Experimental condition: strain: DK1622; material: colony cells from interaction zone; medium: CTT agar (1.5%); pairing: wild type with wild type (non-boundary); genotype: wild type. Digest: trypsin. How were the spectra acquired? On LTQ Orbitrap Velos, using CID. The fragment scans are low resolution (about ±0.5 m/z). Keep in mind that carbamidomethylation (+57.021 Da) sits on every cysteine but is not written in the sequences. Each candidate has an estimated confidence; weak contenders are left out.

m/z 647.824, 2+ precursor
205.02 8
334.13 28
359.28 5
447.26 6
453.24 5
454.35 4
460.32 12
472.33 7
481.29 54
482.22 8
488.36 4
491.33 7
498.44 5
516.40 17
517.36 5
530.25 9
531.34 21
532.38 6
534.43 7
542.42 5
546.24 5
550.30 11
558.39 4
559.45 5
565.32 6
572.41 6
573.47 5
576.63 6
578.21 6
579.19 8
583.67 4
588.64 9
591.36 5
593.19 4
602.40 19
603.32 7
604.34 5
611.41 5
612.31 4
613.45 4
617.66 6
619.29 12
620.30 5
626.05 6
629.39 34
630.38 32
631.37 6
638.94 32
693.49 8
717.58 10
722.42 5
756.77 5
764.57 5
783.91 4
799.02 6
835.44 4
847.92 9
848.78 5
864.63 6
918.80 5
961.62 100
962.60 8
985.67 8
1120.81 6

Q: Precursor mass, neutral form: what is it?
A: Using (m/z − 1.00728) × 2, the mass is 1293.633 Da.

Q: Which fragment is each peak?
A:
205.02  b2+
334.13  b3+
359.28  y3+
460.32  y4+
481.29  y9++
531.34  y5+
532.38  y5+ 13C
550.30  a5+
578.21  b5+
602.40  y6+
603.32  y6+ 13C
638.94  p-H2O++
693.49  b6+
717.58  y7+
835.44  b8+
864.63  y8+
961.62  y9+
962.60  y9+ 13C

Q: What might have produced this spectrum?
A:
* FGEPFDAATALR, probability 99%

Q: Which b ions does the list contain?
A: b2, b3, b5, b6 and b8.